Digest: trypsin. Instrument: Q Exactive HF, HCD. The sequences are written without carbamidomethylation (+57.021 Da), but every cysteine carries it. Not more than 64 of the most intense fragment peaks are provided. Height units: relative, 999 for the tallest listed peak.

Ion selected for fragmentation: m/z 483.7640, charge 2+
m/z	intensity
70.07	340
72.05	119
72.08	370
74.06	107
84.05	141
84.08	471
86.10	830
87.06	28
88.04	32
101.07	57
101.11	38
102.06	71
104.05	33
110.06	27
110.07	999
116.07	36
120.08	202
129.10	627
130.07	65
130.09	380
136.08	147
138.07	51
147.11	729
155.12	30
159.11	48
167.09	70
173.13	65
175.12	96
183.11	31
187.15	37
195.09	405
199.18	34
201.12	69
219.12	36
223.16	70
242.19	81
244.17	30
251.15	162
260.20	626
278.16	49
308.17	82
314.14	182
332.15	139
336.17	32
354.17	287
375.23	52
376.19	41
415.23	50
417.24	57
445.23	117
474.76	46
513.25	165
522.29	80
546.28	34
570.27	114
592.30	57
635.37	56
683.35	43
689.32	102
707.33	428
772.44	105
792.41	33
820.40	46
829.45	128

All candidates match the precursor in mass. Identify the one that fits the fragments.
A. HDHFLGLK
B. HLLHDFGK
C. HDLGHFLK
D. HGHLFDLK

HGHLFDLK, candidate D.

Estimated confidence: 99%
Peak identities: imm(K-NH3) 84.08; imm(L/I) 86.10; imm(D) 88.04; imm(K) 101.11; imm(H) 110.07; imm(F) 120.08; y1-H2O 129.10; y1-NH3 130.09; y1 147.11; a2 167.09; b2 195.09; internal HL-CO 223.16; y2-H2O 242.19; internal HL 251.15; y2 260.20; internal GHL 308.17; b3-H2O 314.14; b3 332.15; b6^2 354.17; y3 375.23; internal LFD 376.19; y7^2 415.23; a4 417.24; b4 445.23; prec-H2O^2 474.76; internal HLFD 513.25; y4 522.29; b5 592.30; b6-H2O 689.32; b6 707.33; y6 772.44; b7 820.40; y7 829.45